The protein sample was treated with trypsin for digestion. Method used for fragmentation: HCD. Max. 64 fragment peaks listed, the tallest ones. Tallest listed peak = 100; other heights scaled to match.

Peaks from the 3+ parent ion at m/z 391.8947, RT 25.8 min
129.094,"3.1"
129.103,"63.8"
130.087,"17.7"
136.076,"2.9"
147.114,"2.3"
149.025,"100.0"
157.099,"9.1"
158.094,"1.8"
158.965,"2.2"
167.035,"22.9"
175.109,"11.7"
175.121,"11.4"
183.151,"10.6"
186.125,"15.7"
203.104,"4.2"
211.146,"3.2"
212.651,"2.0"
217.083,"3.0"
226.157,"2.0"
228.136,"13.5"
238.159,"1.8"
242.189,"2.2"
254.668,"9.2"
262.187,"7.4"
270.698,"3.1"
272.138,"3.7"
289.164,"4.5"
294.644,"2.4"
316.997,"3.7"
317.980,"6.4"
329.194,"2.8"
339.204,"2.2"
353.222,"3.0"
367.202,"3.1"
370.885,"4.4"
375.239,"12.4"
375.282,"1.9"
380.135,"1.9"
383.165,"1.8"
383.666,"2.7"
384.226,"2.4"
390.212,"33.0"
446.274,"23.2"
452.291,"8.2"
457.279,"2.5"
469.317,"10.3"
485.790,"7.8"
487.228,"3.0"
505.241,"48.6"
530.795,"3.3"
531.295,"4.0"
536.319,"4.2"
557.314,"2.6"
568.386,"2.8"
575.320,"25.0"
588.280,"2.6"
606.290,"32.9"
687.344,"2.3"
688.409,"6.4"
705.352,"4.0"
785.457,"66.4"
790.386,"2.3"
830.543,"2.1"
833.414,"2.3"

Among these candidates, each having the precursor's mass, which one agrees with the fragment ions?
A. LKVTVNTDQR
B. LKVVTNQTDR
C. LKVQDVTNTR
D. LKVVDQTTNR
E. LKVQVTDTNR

Candidate E. Matched b and y ions stand at 4 for A, 4 for B, 7 for C, 6 for D and 11 for E.

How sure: 99%
Ions assigned:
ion	m/z
y1-NH3	158.094
y1	175.121
b4-H2O^2+	226.157
b2	242.189
y2-NH3	272.138
y2	289.164
y5-H2O^2+	294.644
b7-NH3^2+	384.226
y3	390.212
b4-NH3	452.291
b4	469.317
y4-H2O	487.228
y4	505.241
y9^2+	530.795
y9^2+ isotope	531.295
b5	568.386
y5-H2O	588.280
y5	606.290
y6-H2O	687.344
y6	705.352
y7	833.414